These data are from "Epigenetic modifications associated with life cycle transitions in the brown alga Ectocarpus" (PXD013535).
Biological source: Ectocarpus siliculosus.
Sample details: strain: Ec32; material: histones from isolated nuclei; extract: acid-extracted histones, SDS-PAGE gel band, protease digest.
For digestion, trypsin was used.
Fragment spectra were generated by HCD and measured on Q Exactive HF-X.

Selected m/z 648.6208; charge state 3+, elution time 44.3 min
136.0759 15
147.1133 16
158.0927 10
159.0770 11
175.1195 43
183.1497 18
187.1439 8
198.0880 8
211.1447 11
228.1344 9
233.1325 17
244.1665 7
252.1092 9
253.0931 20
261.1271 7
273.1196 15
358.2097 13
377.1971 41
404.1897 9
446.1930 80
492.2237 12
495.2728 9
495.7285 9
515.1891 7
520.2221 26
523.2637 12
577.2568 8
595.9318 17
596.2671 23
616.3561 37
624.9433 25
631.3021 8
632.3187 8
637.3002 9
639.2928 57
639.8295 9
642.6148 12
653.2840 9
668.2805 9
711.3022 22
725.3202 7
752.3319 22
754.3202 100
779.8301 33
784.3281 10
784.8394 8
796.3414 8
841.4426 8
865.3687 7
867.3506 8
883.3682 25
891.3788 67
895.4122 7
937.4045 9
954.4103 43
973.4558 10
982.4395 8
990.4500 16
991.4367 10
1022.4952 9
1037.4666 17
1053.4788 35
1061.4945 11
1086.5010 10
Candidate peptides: {"ASGGLHNDMAVHDFDMAR": 0.99}
PTMs: none
Elemental formula: C80H122N26O27S2
Monoisotopic mass: 1942.8414 Da
Matched intensity: 70%
Backbone bonds with an ion: 15 of 17
From protein: Inositol 2-dehydrogenase (Esi_0022_0162, D8LIK6)
Protein positions: 167-184
Annotated peaks:
136.0759 15 ?
147.1133 16 ?
158.0927 10 y1-17
159.0770 11 b2
175.1195 43 y1
183.1497 18 ?
187.1439 8 ?
198.0880 8 b3-18
211.1447 11 ?
228.1344 9 int GGL
233.1325 17 ?
244.1665 7 ?
252.1092 9 int HN
253.0931 20 int HD
261.1271 7 ?
273.1196 15 b4
358.2097 13 ?
377.1971 41 y3
404.1897 9 ?
446.1930 80 y7(2+)
492.2237 12 y4
495.2728 9 ?
495.7285 9 y8(2+)
515.1891 7 int HDFD
520.2221 26 ?
523.2637 12 b6
577.2568 8 ?
595.9318 17 y16(3+)
596.2671 23 y16(3+) isotope
616.3561 37 ?
624.9433 25 y17(3+)
631.3021 8 ?
632.3187 8 ?
637.3002 9 b7
639.2928 57 y5
639.8295 9 ?
642.6148 12 precursor-18(3+)
653.2840 9 b13(2+)
668.2805 9 ?
711.3022 22 y12(2+)
725.3202 7 ?
752.3319 22 b8
754.3202 100 y6
779.8301 33 y13(2+)
784.3281 10 b15(2+)
784.8394 8 ?
796.3414 8 ?
841.4426 8 ?
865.3687 7 b9-18
867.3506 8 ?
883.3682 25 b9
891.3788 67 y7
895.4122 7 ?
937.4045 9 ?
954.4103 43 b10
973.4558 10 ?
982.4395 8 ?
990.4500 16 y8
991.4367 10 ?
1022.4952 9 ?
1037.4666 17 ?
1053.4788 35 b11
1061.4945 11 y9
1086.5010 10 ?